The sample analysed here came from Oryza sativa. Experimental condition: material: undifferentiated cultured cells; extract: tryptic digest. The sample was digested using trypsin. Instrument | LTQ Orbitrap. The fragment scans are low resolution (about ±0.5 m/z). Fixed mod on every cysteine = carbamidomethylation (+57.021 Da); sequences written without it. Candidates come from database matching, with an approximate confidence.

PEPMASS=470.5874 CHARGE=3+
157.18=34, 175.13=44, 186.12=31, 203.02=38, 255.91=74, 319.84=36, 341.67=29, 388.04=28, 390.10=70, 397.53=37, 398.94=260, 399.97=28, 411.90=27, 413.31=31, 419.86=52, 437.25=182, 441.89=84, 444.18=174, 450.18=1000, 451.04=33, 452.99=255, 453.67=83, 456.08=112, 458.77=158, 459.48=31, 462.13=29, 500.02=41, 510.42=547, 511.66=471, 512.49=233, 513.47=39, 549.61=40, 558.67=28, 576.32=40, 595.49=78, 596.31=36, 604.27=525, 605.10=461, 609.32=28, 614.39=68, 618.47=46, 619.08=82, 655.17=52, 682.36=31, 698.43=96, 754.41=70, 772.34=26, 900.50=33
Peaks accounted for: [(413.31, "y3+ +THR"), (510.42, "y4+ +P"), (319.84, "y5++ +K"), (398.94, "y7++ +GT"), (604.27, "y11++"), (655.17, "y12++ +T"), (437.25, "y12+++"), (203.02, "b2+ +TT"), (614.39, "b6+"), (772.34, "b8+ +GT"), (900.50, "b9+ +K"), (618.47, "b12++ +PTH"), (754.41, "b8-H2O+"), (441.89, "b9-H2O++")]
Candidate sequences:
1. TTGKPEGTKPTHR, probability 99%
Mods: none
Elemental formula: C59H100N20O20
Calculated mass: 1408.7423 Da
Mass error: -1.3 ppm
Bond coverage: 7 of 12
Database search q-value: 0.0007
Precursor neutral mass: 1408.740 Da